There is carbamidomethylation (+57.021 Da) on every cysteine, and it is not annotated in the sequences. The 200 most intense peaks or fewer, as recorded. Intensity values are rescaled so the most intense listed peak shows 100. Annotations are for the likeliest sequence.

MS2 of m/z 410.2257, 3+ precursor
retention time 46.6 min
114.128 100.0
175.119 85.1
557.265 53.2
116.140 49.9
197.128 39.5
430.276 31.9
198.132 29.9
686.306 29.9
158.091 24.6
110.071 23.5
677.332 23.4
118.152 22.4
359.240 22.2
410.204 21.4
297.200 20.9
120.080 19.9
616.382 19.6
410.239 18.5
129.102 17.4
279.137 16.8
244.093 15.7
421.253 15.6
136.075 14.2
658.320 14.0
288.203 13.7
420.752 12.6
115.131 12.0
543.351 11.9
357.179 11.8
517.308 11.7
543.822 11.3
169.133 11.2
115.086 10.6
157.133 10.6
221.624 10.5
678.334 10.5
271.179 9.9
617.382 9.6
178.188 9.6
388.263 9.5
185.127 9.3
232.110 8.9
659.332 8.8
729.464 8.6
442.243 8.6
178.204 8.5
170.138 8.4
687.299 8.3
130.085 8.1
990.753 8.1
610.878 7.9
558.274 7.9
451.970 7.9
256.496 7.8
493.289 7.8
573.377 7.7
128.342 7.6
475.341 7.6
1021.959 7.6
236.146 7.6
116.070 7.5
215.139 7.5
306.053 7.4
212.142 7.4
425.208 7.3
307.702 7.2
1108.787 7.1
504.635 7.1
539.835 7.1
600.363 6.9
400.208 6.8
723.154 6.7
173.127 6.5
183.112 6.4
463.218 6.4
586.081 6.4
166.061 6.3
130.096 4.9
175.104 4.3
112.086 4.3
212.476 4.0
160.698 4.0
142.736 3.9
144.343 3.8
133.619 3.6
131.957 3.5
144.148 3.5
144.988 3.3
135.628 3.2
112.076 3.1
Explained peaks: 175.119 is y1+ +R, 288.203 is y2+ +L, 359.240 is y3+ +A, 430.276 is y4+ +A, 543.351 is y5+ +L, 442.243 is b4+, 221.624 is b4++, 557.265 is b5+ +D, 279.137 is b5++, 686.306 is b6+ +E, 400.208 is b7++ +L, 158.091 is y1-NH3+, 271.179 is y2-NH3+, 120.080 is b2-NH3++, 425.208 is b4-NH3+, 112.086 is immonium R-NH3
Peptide: (+28.03)-ARADDELAALR - very likely, 90%
Mods: dimethylation on the N-terminus; Monoisotopic mass: 1227.6571 Da; Precursor error: -1.5 ppm; Bonds covered: 7 of 10; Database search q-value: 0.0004; Taxon: Mus musculus; Measured neutral mass: 1227.655 Da; Order not shown by the fragments: A1-D4

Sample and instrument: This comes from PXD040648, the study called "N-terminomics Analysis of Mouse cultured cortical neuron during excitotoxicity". Sample organism: Mus musculus. The peptides result from digestion with trypsin. Tandem mass spectra were obtained on LTQ Orbitrap by means of HCD fragmentation.